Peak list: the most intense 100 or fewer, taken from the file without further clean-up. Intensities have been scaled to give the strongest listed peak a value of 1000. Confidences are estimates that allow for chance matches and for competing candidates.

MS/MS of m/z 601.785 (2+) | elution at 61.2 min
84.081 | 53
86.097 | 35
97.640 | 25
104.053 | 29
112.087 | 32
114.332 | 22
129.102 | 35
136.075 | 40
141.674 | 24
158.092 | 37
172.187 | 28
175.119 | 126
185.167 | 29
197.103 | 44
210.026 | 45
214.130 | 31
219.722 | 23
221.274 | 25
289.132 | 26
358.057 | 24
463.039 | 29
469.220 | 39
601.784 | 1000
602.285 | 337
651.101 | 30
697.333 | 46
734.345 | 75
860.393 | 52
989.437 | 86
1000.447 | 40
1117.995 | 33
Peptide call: GREYVEYMR
Certainty: firm
Elemental formula: C52H79N15O16S
Monoisotopic mass: 1201.5550 Da
Share of listed intensity explained: 80%
Cleavages seen: 5 of 8
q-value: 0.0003
Neutral mass: 1201.555 Da
Peak assignments:
104.05  imm M
112.09  imm R-NH3
136.08  imm Y
158.09  y1-NH3
175.12  y1
197.10  b2-NH3
214.13  b2
289.13  y2-NH3
469.22  y3
601.78  precursor(2+)
602.29  precursor(2+) M+1
697.33  y5
734.35  b6
860.39  y6
989.44  y7

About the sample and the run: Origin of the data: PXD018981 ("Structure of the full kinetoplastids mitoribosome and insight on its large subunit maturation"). Species in the dataset: Leishmania tarentolae and Trypanosoma cruzi cruzi. The digesting enzyme was trypsin. MS used: Q Exactive.